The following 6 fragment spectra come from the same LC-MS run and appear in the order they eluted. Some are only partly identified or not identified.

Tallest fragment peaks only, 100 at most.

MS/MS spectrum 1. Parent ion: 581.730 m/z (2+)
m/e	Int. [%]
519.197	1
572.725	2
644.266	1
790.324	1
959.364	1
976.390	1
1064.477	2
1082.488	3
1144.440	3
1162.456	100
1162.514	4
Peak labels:
| m/z | ion |
|---|---|
| 519.197 | y3 +TY[Phospho]R |
| 790.324 | y5 +RD |
| 976.390 | y7 +AD |
| 644.266 | b6 |
| 959.364 | y7-NH3 |
| 572.725 | prec-H2O^2+ |
| 1162.456 | prec |
Best candidate: GEADRDTY[Phospho]R
Confidence: more likely than not, 80%
Could also be: GEADRDT[Phospho]YR, less likely, 10%
The fragments leave the site open.
From protein: Small ribosomal subunit protein eS10 (RPS10, P46783); Neutral mass: 1161.445 Da

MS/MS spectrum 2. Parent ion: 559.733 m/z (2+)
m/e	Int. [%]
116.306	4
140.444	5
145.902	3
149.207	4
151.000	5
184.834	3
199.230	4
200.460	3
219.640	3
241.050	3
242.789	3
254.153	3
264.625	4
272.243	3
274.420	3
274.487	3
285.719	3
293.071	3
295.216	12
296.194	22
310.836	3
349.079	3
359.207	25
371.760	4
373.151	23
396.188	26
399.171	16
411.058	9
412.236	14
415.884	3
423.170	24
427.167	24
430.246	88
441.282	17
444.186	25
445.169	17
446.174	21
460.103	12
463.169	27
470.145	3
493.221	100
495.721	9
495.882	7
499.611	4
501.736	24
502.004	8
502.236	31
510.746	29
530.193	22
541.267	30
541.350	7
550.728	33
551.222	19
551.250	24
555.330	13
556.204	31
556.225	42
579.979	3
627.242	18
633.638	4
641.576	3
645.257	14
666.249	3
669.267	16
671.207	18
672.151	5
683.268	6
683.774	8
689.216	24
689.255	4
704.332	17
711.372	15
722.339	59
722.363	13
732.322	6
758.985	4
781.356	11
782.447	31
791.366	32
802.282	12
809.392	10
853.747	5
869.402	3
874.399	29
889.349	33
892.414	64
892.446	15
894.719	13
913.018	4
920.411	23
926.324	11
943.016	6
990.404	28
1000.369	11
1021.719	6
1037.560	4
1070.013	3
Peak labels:
| m/z | ion |
|---|---|
| 359.207 | y3 +SPR |
| 430.246 | y4 +A |
| 722.339 | y6 +YE |
| 889.349 | y7 +S[Phospho] |
| 445.169 | y7^2+ |
| 990.404 | y8 +T |
| 689.216 | b5 |
| 412.236 | y4-H2O |
| 541.267 | y5-H2O |
| 704.332 | y6-H2O |
| 791.366 | y7-H3PO4 |
| 396.188 | y7-H3PO4^2+ |
| 892.414 | y8-H3PO4 |
| 671.207 | b5-H2O |
| 926.324 | b8-H2O |
| 510.746 | prec-H3PO4^2+ |
| 550.728 | prec-H2O^2+ |
| 551.222 | prec-NH3^2+ |
Best candidate: QTS[Phospho]YEASPR
Confidence: highly likely, 90%
Calculated monoisotopic mass: 1117.4441 Da; From protein: E3 ubiquitin-protein ligase RNF169 (RNF169, Q8NCN4); Neutral mass: 1117.451 Da

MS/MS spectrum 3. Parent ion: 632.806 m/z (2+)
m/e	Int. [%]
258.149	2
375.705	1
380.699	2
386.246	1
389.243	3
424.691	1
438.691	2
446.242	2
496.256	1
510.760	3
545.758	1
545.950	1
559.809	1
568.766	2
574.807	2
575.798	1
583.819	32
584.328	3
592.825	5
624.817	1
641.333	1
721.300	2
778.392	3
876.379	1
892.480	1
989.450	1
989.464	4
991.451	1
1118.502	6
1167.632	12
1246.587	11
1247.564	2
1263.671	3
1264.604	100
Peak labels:
| m/z | ion |
|---|---|
| 389.243 | y3 +LEK |
| 876.379 | b7 |
| 438.691 | b7^2+ |
| 989.450 | b8 +L |
| 1118.502 | b9 +E |
| 258.149 | y2-H2O |
| 545.758 | y9-H2O^2+ |
| 641.333 | b6-H3PO4 |
| 721.300 | b6-H2O |
| 778.392 | b7-H3PO4 |
| 446.242 | b8-H3PO4^2+ |
| 510.760 | b9-H3PO4^2+ |
| 583.819 | prec-H3PO4^2+ |
| 1264.604 | prec |
Best candidate: RS[Phospho]LTNSHLEK
Confidence: about even, 50%
Could also be: RSLT[Phospho]NSHLEK, less likely, 25%; RSLTNS[Phospho]HLEK, less likely, 10%
The fragments leave the site open.
From protein: Sodium-coupled neutral amino acid symporter 1 (SLC38A1, Q9H2H9); Neutral mass: 1263.597 Da

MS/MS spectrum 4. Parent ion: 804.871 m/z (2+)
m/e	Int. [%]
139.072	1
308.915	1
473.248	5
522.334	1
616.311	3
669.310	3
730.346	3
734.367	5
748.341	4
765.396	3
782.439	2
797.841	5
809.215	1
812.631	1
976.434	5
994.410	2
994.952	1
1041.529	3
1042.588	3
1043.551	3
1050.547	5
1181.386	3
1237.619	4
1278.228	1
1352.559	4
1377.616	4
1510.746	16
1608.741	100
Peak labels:
| m/z | ion |
|---|---|
| 730.346 | y7 |
| 1041.529 | y10 +PTL |
| 1352.559 | y13 +SGS[Phospho] |
| 994.410 | b9 |
| 1377.616 | b13 |
| 1608.741 | prec |
Best candidate: KQSGS[Phospho]PTLDTAPNGR
Confidence: more likely than not, 75%
Could also be: KQS[Phospho]GSPTLDTAPNGR, less likely, 15%
The fragments leave the site open.
From protein: Sodium-dependent neutral amino acid transporter B(0)AT2 (SLC6A15, Q9H2J7); Neutral mass: 1607.727 Da

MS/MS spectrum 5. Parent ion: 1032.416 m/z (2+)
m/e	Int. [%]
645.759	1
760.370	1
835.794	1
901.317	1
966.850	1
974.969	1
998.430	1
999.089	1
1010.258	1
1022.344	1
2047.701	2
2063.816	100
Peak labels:
| m/z | ion |
|---|---|
| 760.370 | y6 |
| 645.759 | y10^2+ |
| 2063.816 | prec |
Best candidate: TEEGEIDY[Phospho]SAEEGENRR
Confidence: about even, 40%
Could also be: TEEGEIDYS[Phospho]AEEGENRR, less likely, 15%; anything else, about even, 45%
The fragments leave the site open.
Neutral mass: 2062.817 Da

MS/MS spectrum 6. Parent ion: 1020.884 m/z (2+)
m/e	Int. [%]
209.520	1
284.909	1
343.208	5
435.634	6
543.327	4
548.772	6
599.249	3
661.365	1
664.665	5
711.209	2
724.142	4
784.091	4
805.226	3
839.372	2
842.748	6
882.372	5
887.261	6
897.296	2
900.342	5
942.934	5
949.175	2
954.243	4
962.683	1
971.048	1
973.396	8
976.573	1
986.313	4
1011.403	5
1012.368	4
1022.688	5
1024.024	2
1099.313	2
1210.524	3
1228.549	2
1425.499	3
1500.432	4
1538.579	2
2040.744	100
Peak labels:
| m/z | ion |
|---|---|
| 343.208 | y3 +APR |
| 543.327 | y5 +SL |
| 839.372 | y7 +S[Phospho]E |
| 986.313 | b8 |
| 599.249 | b5-H2O |
| 1012.368 | prec-NH3^2+ |
| 2040.744 | prec |
Best candidate: MNEEIS[Phospho]SDSES[Phospho]ESLAPR
Confidence: about even, 40%
Could also be: MNEEISS[Phospho]DSES[Phospho]ESLAPR, less likely, 25%; MNEEISSDS[Phospho]ES[Phospho]ESLAPR, less likely, 10%; MNEEIS[Phospho]SDS[Phospho]ESESLAPR, less likely, 5%; anything else, less likely, 20%
The fragments leave the site open.
Neutral mass: 2039.753 Da

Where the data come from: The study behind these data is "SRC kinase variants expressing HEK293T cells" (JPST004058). Taxonomy: Homo sapiens. Recorded for this sample: strain: HEK293T; material: cell lysate; extract: TiO2 phosphopeptide enrichment. Digestion protease: trypsin.